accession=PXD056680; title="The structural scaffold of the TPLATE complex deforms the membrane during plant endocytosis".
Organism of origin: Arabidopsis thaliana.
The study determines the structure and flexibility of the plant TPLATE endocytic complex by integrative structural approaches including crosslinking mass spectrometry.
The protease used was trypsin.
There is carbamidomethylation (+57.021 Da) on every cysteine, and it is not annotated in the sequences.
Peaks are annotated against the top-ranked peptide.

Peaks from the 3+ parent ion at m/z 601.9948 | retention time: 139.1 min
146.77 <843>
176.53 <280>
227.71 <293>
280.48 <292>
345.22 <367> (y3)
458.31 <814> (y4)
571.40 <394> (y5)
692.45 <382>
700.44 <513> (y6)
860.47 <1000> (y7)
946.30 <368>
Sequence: AQEILELFCELIAVR [probable]
PTMs: only the fixed ones; Chemical formula: C81H134N20O24S; Precursor mass error: +1.4 ppm; Share of listed intensity explained: 56%; Bonds covered: 5 of 14; Observed mass: 1802.963 Da; Cleavage: one end was not made by the enzyme; Stretches of unproven order: A1-F8, A13-R15